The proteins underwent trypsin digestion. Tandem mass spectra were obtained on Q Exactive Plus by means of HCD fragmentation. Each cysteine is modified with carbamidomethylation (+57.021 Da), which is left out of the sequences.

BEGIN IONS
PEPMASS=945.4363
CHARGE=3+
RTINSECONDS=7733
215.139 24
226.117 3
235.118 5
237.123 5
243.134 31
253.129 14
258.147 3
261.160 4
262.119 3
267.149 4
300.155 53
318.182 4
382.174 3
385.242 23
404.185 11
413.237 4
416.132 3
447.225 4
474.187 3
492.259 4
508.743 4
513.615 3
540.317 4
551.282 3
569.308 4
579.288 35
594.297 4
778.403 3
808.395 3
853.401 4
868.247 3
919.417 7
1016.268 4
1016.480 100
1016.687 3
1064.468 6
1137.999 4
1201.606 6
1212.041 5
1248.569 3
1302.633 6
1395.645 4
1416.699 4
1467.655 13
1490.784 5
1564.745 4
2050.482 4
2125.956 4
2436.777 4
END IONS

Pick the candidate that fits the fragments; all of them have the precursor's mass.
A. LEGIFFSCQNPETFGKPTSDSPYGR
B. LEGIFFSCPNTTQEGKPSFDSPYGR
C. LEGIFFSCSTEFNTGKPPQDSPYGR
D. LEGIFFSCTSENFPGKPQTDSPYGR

Answer: C, LEGIFFSCSTEFNTGKPPQDSPYGR. b and y ion matches: 7 for A, 7 for B, 13 for C and 8 for D.

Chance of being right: 0.90
Peak identities: {"215.139": "a2+", "226.117": "internal PQ", "243.134": "b2+", "261.160": "internal IF", "262.119": "internal FN", "300.155": "b3+", "318.182": "internal GIF", "382.174": "internal FFS", "385.242": "a4+", "413.237": "b4+", "447.225": "internal EGIF", "492.259": "y4+", "508.743": "y9++", "579.288": "y5+", "919.417": "y8+", "1016.480": "y9+", "1064.468": "y19++", "1137.999": "y20++", "1201.606": "y11+", "1212.041": "b22-NH3++", "1302.633": "y12+", "1416.699": "y13+"}